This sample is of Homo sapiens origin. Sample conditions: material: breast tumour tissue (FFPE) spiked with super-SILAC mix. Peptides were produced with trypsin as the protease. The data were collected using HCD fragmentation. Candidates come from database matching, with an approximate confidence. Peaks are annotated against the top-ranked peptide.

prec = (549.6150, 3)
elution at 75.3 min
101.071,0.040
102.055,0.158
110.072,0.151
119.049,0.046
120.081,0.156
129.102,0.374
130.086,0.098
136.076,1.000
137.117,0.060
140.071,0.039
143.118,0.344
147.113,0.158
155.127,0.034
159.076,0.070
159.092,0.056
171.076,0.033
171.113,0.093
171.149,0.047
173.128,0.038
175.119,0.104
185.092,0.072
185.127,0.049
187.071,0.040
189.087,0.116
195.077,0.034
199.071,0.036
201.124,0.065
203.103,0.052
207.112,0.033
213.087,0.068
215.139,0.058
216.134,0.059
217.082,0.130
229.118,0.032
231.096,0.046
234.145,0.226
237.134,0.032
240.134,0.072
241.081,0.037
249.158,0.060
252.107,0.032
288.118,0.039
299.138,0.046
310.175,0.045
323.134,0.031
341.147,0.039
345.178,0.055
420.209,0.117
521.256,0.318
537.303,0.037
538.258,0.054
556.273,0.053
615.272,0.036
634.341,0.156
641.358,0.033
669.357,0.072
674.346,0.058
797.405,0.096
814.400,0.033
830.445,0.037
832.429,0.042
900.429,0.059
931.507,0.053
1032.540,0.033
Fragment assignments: 136.08 -> Y immonium, 129.10 -> y1-H2O, 521.26 -> y5, 234.15 -> y2, 102.06 -> a1, 147.11 -> y1, 634.34 -> y6, 217.08 -> internal ES, 420.21 -> y4, 189.09 -> internal ES-CO, 130.09 -> y1-NH3, 797.41 -> y7, 669.36 -> b6-H2O, 159.08 -> internal TG, 213.09 -> b2-H2O, 201.12 -> internal SI, 216.13 -> y2-H2O, 215.14 -> internal IT, 345.18 -> y3-H2O, 556.27 -> b5-H2O, 203.10 -> a2, 231.10 -> b2, 187.07 -> internal GE, 101.07 -> Q immonium, 288.12 -> internal TGE, 341.15 -> b3-H2O, 173.13 -> internal SI-CO, 199.07 -> internal ES-H2O
Rank 1: ETQKSIYYITGESK
Probability correct: 0.99
Mods: none
Formula: C73H115N17O26
Calculated monoisotopic mass: 1645.8199 Da
Explained intensity: 63%
Cleavages seen: 7 of 13
Source protein: Heat shock protein HSP 90-beta (HSP90AB1, P08238)
Position in protein: 478-491
Organism: Homo sapiens
Measured neutral mass: 1645.823 Da
Order not shown by the fragments: E1-T2, Q3-Y7, G11-E12